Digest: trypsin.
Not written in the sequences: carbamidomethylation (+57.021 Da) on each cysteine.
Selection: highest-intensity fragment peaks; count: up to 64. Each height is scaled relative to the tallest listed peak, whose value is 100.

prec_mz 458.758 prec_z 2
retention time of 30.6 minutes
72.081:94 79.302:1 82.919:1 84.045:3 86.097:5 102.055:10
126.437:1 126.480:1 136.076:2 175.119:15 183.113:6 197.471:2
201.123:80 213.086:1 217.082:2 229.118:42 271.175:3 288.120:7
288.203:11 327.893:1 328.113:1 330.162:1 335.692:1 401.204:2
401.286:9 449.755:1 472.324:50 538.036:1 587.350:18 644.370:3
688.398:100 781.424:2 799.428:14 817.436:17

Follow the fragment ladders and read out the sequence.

Precursor m/z 458.758 at 2+ works out to 915.501 Da neutral mass.

Starting from water plus a proton (19.018), the y series reads from the C-terminus:
y1 175.119: +156.101 = R
y2 288.203: +113.084 = L/I
y3 401.286: +113.083 = L/I
y4 472.324: +71.038 = A
y5 587.350: +115.026 = D
y6 688.398: +101.048 = T
y7 817.436: +129.038 = E
From the final y ion to the whole peptide (MH+): 99.07 = V

We read the b series from the N-terminus, starting from a proton (1.007):
b2 229.118: +228.111 = a gap, perhaps D + L/I, or E + V, or M + P
b3 330.162: +101.044 = T

VETDALLR, calculated mass 915.503 Da, is the peptide that was matched. The masses do not tell L from I, so that choice is not read from the ladders.

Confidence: confident
Peak labels: 72.081 V immonium; 84.045 E-H2O immonium; 86.097 L/I immonium; 102.055 E immonium; 175.119 y1; 201.123 a2; 217.082 internal TD; 229.118 b2; 271.175 y2-NH3; 288.120 internal TDA; 288.203 y2; 330.162 b3; 401.204 internal TDAL; 401.286 y3; 449.755 precursor-H2O^2; 472.324 y4; 587.350 y5; 688.398 y6; 799.428 y7-H2O; 817.436 y7